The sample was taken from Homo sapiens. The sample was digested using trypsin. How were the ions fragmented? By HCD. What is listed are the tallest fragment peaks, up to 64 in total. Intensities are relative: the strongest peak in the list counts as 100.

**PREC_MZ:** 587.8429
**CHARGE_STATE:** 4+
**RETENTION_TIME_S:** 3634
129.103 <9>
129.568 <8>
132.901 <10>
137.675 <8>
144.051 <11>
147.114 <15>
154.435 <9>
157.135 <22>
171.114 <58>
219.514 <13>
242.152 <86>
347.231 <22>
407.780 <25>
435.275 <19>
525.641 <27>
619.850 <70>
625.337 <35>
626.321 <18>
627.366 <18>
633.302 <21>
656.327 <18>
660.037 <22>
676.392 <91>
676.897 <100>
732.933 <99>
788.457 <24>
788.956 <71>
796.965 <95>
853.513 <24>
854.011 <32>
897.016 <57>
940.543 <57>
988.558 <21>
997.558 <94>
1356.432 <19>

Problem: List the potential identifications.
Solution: LGALNSSLQLLEDRLHQLSLK
ID confidence: 99%

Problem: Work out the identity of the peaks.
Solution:
129.103	y1-H2O
147.114	y1
171.114	b2
242.152	b3
347.231	y3
619.850	y10++
625.337	b7-H2O
626.321	b7-NH3
627.366	y16+++
676.392	y11++
676.897	y11++ 13C
732.933	y12++
788.457	y13-NH3++
796.965	y13++
853.513	y14++
854.011	y14++ 13C
897.016	y15++
940.543	y16++
988.558	y17-H2O++